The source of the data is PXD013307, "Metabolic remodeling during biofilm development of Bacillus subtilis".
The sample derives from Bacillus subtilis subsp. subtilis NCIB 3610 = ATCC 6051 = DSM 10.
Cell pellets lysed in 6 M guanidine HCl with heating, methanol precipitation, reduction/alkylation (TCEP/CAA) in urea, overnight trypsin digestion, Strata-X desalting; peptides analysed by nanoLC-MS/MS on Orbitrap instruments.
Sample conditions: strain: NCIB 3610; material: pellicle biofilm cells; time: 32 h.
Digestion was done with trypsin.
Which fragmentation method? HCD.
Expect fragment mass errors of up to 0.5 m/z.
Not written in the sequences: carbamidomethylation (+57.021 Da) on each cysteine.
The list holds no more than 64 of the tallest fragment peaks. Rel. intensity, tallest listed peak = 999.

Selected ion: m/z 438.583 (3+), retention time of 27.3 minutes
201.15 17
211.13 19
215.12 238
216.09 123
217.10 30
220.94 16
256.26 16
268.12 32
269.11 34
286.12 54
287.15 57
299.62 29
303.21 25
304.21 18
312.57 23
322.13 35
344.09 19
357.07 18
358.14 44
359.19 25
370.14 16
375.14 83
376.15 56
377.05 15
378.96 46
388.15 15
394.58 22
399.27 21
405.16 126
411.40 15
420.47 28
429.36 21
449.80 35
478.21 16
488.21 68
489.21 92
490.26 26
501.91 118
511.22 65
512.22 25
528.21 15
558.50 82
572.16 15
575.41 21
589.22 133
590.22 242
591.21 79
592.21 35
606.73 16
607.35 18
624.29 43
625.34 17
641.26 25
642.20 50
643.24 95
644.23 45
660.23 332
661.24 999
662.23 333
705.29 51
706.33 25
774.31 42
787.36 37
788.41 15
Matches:
- TPLSQYLAHKR | 0.90
Formula: C59H96N18O16; Theoretical neutral mass: 1312.7252 Da; Share of listed intensity explained: 13%; Source protein: Putative pyruvate, phosphate dikinase regulatory protein (yqfL, P54470); Position in protein: 158-168
Ion assignments: y2+ 303.21, b4+ 399.27, y10+++ 405.16, y8++ 501.91, y4+ 511.22, y4+ 13C 512.22, y9++ 558.50, y5+ 624.29, y5+ 13C 625.34, y6+ 787.36, y6+ 13C 788.41